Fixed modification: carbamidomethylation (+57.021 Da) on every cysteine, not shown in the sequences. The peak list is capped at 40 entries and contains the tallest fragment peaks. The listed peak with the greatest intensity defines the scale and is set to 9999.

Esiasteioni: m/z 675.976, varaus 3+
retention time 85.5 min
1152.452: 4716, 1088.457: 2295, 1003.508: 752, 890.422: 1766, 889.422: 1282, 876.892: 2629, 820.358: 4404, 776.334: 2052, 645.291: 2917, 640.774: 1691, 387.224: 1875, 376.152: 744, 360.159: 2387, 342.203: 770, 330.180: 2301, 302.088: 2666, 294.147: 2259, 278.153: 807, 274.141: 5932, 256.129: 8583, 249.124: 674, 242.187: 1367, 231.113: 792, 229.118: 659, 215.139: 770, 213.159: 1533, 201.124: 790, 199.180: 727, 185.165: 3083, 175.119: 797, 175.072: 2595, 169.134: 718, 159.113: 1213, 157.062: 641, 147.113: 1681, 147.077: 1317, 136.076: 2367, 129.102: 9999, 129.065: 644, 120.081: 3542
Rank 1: SSVLMDIKPWDDETDM[+15.9949]K
Estimated probability: 90%
Chemical formula: C86H136N20O32S2; Calculated mass: 2024.9071 Da; Neutral mass: 2024.906 Da
Peak labels:
y1: 147.113
y2: 294.147
y9: 1152.452
y10^2: 640.774
y13^2: 820.358
y14^2: 876.892
b2: 175.072
b3: 274.141
b4: 387.224
y1-18: 129.102
y9-64: 1088.457
b2-18: 157.062
b3-18: 256.129
a2: 147.077
internal VL-28: 185.165
internal DI-28: 201.124
internal VL: 213.159
internal DI: 229.118
internal IK: 242.187
internal LMD: 360.159

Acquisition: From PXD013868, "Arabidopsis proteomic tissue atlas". The specimen is from Arabidopsis thaliana. Sample conditions: strain: Columbia-0; genotype: wild type. The protein sample was treated with trypsin for digestion. Which instrument and fragmentation? Q Exactive HF and HCD.